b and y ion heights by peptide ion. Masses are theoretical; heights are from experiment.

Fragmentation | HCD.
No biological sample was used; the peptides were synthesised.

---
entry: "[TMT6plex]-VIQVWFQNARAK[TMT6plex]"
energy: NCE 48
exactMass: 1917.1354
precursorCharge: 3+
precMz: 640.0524
mz: [329.239,337.729,376.276,442.323,447.313,570.381,669.450,674.451,788.494,855.529,916.553,1063.621,1249.700,1348.769,1476.827]
intensity: [1.00,0.03,0.45,0.59,0.43,0.84,0.34,0.03,0.02,0.07,0.03,0.07,0.05,0.02,0.02]
label: ["b1+","y4++","y1+","b2+","y2+","b3+","b4+","y4+","y5+","b5+","y6+","y7+","y8+","y9+","y10+"]

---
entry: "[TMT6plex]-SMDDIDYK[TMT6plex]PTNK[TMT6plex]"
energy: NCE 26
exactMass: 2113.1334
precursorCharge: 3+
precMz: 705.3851
mz: [376.276,523.342,563.270,604.874,662.387,678.297,688.419,713.868,718.929,776.443,833.956,869.940,899.477,906.408,1069.471]
intensity: [0.03,0.06,0.08,1.00,0.02,0.20,0.25,0.42,0.36,0.15,0.02,0.04,0.04,0.49,0.03]
label: ["y1+","y5++","b3+","y6++","y7++","b4+","y4+","b8++","y8++","y9++","y10++","b11++","y11++","b6+","b7+"]

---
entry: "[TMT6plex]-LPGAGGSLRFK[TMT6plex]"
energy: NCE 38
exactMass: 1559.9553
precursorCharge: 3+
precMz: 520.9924
mz: [343.254,376.276,497.328,519.817,523.344,532.824,561.335,568.366,609.861,625.387,682.409,769.441,1121.663,1218.716]
intensity: [0.29,0.08,0.04,0.04,0.16,0.02,0.04,0.03,1.00,0.02,0.04,0.05,0.01,0.01]
label: ["b1+","y1+","b3+","b9++","y2+","y8++","y9++","b4+","y10++","b5+","b6+","b7+","y9+","y10+"]

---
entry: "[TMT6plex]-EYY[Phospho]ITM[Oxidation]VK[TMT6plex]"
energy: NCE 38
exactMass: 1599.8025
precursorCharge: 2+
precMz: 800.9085
mz: [359.213,376.276,475.344,522.276,622.380,723.427,765.306,836.511,878.390,979.438,1079.541,1126.473,1225.541,1242.604]
intensity: [1.00,1.00,0.38,0.44,0.04,0.08,0.47,0.03,0.24,0.12,0.01,0.02,0.02,0.01]
label: ["b1+","y1+","y2+","b2+","y3+","y4+","b3+","y5+","b4+","b5+","y6+","b6+","b7+","y7+"]

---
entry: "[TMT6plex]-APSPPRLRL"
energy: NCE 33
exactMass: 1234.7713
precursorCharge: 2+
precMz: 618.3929
mz: [132.102,288.203,301.207,398.260,401.287,418.253,468.293,485.292,552.846,751.494,835.499,935.578,948.583]
intensity: [0.01,0.02,0.45,0.01,0.03,0.02,0.07,0.06,1.00,0.03,0.01,0.16,0.01]
label: ["y1+","y2+","b1+","b2+","y3+","b6++","y8++","b3+","b8++","y6+","b6+","y8+","b7+"]

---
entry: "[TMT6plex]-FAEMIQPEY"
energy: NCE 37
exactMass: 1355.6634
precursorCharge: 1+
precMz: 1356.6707
mz: [377.239,408.177,448.276,577.318,708.359,821.443,949.501]
intensity: [0.18,0.02,0.20,1.00,0.70,0.17,0.07]
label: ["b1+","y3+","b2+","b3+","b4+","b5+","b6+"]

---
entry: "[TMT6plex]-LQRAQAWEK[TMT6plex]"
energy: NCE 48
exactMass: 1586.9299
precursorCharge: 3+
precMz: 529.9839
mz: [314.211,343.254,349.729,376.276,413.758,449.277,471.313,505.318,542.317,623.349,627.414,691.398,698.451,762.435,826.510,890.493,897.547,961.530]
intensity: [0.23,0.91,0.07,1.00,0.19,0.08,0.52,0.77,0.09,0.04,0.04,0.31,0.17,0.17,0.07,0.04,0.08,0.04]
label: ["b3++","b1+","b4++","y1+","b5++","b6++","b2+","y2+","b7++","y8++","b3+","y3+","b4+","y4+","b5+","y5+","b6+","y6+"]

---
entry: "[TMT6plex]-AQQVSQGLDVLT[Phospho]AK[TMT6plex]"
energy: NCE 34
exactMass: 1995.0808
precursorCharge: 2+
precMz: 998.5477
mz: [301.207,376.276,429.266,447.313,557.324,656.393,871.484,928.505,1041.589,1156.616,1255.684,1368.768]
intensity: [0.20,1.00,0.25,0.57,0.47,0.46,0.23,0.17,0.11,0.47,0.16,0.12]
label: ["b1+","y1+","b2+","y2+","b3+","b4+","b6+","b7+","b8+","b9+","b10+","b11+"]

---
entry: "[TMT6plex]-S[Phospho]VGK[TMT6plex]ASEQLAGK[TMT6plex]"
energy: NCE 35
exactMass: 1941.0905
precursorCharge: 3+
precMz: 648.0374
mz: [376.276,397.169,433.297,455.762,491.280,504.334,534.796,553.258,617.418,663.347,695.427,719.889,723.938,745.477,773.472,874.520,961.552,1032.589]
intensity: [0.28,0.28,0.64,0.22,0.15,1.00,0.07,0.06,0.43,0.21,0.11,0.22,0.42,0.29,0.35,0.10,0.19,0.11]
label: ["y1+","b1+","y2+","b4++","b5++","y3+","b6++","b3+","y4+","b8++","y9++","b9++","y10++","y5+","y11++","y6+","y7+","y8+"]

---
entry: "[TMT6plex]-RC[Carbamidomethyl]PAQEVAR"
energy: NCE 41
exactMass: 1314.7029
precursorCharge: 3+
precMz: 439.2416
mz: [175.119,193.639,246.156,345.224,357.700,386.271,421.729,474.267,486.250,535.784,602.326,673.363,714.392,770.416,930.446]
intensity: [1.00,0.48,0.24,0.29,0.17,0.20,0.49,0.36,0.56,0.05,0.26,0.18,0.06,0.35,0.06]
label: ["y1+","b1++","y2+","y3+","b4++","b1+","b5++","y4+","b6++","b7++","y5+","y6+","b4+","y7+","y8+"]

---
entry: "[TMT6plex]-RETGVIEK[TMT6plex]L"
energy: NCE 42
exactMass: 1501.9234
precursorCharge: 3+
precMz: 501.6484
mz: [132.102,193.639,258.161,308.684,337.195,386.271,386.729,443.271,489.360,507.793,515.314,616.362,618.402,673.383,731.486,772.451,830.555,885.536,887.576,988.624,1014.578,1117.667]
intensity: [0.07,0.11,0.09,0.06,0.47,0.09,0.36,0.26,0.79,0.37,0.09,0.09,1.00,0.53,0.38,0.34,0.03,0.10,0.06,0.04,0.16,0.02]
label: ["y1+","b1++","b2++","b3++","b4++","b1+","b5++","b6++","y2+","b7++","b2+","b3+","y3+","b4+","y4+","b5+","y5+","b6+","y6+","y7+","b7+","y8+"]

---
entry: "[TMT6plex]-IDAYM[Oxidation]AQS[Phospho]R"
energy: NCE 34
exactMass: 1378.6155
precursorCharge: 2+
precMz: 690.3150
mz: [175.119,342.117,343.254,458.281,529.318,541.213,692.382,839.417,910.454,1038.513]
intensity: [0.32,0.02,0.44,1.00,0.37,0.03,0.52,0.14,0.10,0.03]
label: ["y1+","y2+","b1+","b2+","b3+","y4+","b4+","b5+","b6+","b7+"]

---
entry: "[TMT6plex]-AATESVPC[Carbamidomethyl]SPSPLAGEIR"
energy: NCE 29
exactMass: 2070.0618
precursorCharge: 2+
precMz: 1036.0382
mz: [175.119,288.203,301.207,372.244,473.292,474.267,545.304,602.335,642.324,658.388,689.367,755.441,788.435,842.473,885.488,939.526,1026.558,1045.519,1132.551,1186.589,1283.641,1316.635,1382.710,1469.742,1526.772,1597.809,1598.784,1699.832,1770.869,1783.873]
intensity: [0.11,0.17,0.19,0.17,0.11,0.05,0.03,0.25,0.01,0.01,0.53,0.07,0.68,0.02,0.01,0.14,0.07,0.05,0.07,0.04,1.00,0.05,0.08,0.13,0.01,0.01,0.07,0.07,0.07,0.02]
label: ["y1+","y2+","b1+","b2+","b3+","y4+","y5+","b4+","y12++","y6+","b5+","y7+","b6+","y8+","b7+","y9+","y10+","b8+","b9+","y11+","y12+","b11+","y13+","y14+","b13+","b14+","y15+","y16+","y17+","b16+"]